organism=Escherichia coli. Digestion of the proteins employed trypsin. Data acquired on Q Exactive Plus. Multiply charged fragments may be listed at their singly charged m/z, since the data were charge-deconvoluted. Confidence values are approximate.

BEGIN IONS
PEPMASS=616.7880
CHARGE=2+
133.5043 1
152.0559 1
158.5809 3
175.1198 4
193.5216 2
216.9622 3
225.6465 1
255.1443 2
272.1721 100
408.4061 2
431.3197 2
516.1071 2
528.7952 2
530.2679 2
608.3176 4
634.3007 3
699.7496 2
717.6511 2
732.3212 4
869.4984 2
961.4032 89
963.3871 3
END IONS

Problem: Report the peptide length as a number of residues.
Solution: 10 residues long.

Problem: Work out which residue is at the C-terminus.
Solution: Arginine [R].

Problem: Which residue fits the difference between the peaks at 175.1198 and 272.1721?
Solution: The residue mass of proline (P) is 97.0528, which matches the gap of 97.0523.

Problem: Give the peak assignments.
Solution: 175.1198 (y_1) | 255.1443 (y_2-NH3) | 272.1721 (y_2) | 530.2679 (b_4) | 732.3212 (b_6) | 961.4032 (b_8) | 963.3871 (y_8)

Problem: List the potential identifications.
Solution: IREMSDNDPR (secure, 99%)

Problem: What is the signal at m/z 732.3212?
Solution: m/z 732.3212 is b_6: the first 6 residues (IREMSD), charge 1+.